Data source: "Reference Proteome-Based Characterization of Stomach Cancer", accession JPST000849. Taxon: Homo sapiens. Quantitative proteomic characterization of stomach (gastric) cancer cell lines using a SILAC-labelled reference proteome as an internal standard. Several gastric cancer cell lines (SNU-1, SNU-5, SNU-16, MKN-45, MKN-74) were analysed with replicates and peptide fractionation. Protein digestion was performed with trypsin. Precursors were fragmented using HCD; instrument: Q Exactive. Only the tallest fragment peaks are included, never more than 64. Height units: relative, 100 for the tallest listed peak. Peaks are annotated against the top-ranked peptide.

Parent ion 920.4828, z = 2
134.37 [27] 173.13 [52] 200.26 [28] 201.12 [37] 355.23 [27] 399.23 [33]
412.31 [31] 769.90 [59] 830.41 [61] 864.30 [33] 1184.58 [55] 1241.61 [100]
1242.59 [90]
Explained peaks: b4 399.23 | y15++ 769.90 | y7 830.41 | y11 1184.58 | y12 1241.61
Best candidate: TSLPTVGPSGLYSPSTNR[Label:13C(6)] - 90%
Elemental formula: C73[13C]6H128N22O28
Monoisotopic mass: 1838.9470 Da
Precursor mass error: +2.2 ppm
Share of listed intensity explained: 49%
Bond coverage: 5 of 17
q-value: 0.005
Protein match: Activating transcription factor 7-interacting protein 1 (ATF7IP, Q6VMQ6)
Organism: Homo sapiens
Order taken from the database: T1-L3, T5-V6, P8-L11, Y12-R18